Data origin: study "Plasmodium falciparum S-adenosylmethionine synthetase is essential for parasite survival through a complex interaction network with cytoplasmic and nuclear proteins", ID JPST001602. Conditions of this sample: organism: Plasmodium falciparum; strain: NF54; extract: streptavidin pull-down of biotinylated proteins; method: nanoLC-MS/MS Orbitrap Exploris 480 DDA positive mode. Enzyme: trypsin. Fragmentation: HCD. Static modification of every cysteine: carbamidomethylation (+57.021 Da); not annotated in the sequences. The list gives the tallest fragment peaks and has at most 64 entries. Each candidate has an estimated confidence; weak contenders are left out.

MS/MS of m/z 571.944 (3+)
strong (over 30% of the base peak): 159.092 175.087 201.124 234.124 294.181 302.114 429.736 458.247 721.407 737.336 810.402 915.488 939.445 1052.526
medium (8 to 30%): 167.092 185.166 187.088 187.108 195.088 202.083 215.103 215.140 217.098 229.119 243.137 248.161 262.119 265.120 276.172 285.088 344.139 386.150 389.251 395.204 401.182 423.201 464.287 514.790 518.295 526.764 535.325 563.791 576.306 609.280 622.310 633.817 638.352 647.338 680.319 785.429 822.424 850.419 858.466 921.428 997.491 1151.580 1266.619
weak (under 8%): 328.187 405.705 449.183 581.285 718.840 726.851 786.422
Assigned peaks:
  159.09 immonium W
  234.12 a2
  262.12 b2
  328.19 internal DVI
  389.25 y3
  401.18 internal WDV
  405.71 y6^2
  449.18 internal FWD
  518.30 y4
  526.76 y8^2
  576.31 y9^2
  633.82 y10^2
  647.34 y5
  726.85 y11^2
  810.40 y6
  921.43 y7-H2O
  939.45 y7
  1052.53 y8
  1151.58 y9
  1266.62 y10
Top hit: NFWDVIEYEENKK
Estimated confidence: 0.99
Modified residues: none
Molecular formula: C79H112N18O25
Intensity explained: 35%
Cleavages seen: 9 of 12
Observed mass: 1712.810 Da
Stretches of unproven order: N1-F2, N11-K13
Probable second peptide in the scan: DLGHWAGLFK (2+), giving b2 229.12, y2 294.18, b4 423.20, y4 464.29, y5 535.33, b5 609.28, b6 680.32, y6 721.41, b7 737.34, b8 850.42, y7 858.47, y8 915.49, b9 997.49